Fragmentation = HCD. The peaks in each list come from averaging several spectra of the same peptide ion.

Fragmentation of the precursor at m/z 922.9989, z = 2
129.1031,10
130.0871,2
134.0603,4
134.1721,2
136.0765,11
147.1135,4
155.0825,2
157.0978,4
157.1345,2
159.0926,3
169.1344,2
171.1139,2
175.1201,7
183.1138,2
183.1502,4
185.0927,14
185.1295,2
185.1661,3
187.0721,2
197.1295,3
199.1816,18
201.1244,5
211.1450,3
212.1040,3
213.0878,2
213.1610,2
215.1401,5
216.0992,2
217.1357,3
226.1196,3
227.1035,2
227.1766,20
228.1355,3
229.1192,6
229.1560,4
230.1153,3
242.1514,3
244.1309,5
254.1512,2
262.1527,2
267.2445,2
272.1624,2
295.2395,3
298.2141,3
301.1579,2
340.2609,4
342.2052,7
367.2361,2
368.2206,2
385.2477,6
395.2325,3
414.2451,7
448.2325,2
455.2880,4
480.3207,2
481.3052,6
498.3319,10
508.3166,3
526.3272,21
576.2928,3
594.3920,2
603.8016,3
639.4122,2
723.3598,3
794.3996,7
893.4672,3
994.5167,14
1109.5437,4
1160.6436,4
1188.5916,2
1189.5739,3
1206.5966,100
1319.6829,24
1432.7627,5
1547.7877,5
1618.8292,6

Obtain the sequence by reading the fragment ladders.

Precursor m/z 922.9989, charge 2+, neutral mass 1843.983 Da.

For the y series, read from the C-terminus and start from water plus a proton (19.018):
y1 175.1201: +156.1023 = R
y2 262.1527: +87.0326 = S
y3 448.2325: +186.0798 = W
y4 576.2928: +128.0603 = Q
y5 723.3598: +147.0670 = F
y6 794.3996: +71.0398 = A
y7 893.4672: +99.0676 = V
y8 994.5167: +101.0495 = T
y9 1109.5437: +115.0270 = D
y10 1206.5966: +97.0529 = P
y11 1319.6829: +113.0863 = L/I
y12 1432.7627: +113.0798 = L/I
y13 1547.7877: +115.0250 = D
y14 1618.8292: +71.0415 = A
End of the y ladder to MH+: 226.16 = tentatively L/I + L/I

We read the b series from the N-terminus, starting from a proton (1.007):
b2 227.1766: +226.1693 = tentatively L/I + L/I
b3 298.2141: +71.0375 = A
b5 526.3272: +228.1131 = possibly D + L/I, or E + V, or M + P (order not shown)
b6 639.4122: +113.0850 = L/I

What the steps support is {226.1693}ADLLPDTVAFQWSR; they leave the rest open. L is written for L/I.

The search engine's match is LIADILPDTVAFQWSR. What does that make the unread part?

LI accounts for the 226.1693 gap (calc. 226.168).
Total: 1843.983 Da calculated, 1843.983 Da from the precursor.

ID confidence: 99%
Matched peaks:
157.1345,int IA-CO
159.0926,Imm-W
171.1139,int VA
175.1201,y1
183.1138,int TV-H2O
183.1502,int LP-CO
185.0927,int PD-CO
185.1295,int IA
187.0721,int AD
199.1816,a2
201.1244,int TV
211.1450,int LP
213.0878,int PD
227.1766,b2
229.1192,int DI
254.1512,int TVA-H2O
262.1527,y2
272.1624,int TVA
298.2141,b3
342.2052,int DIL
395.2325,b4-H2O
448.2325,y3
498.3319,a5
508.3166,b5-H2O
526.3272,b5
576.2928,y4
603.8016,y10^2
639.4122,b6
723.3598,y5
794.3996,y6
893.4672,y7
994.5167,y8
1109.5437,y9
1188.5916,y10-H2O
1189.5739,y10-NH3
1206.5966,y10
1319.6829,y11
1432.7627,y12
1547.7877,y13
1618.8292,y14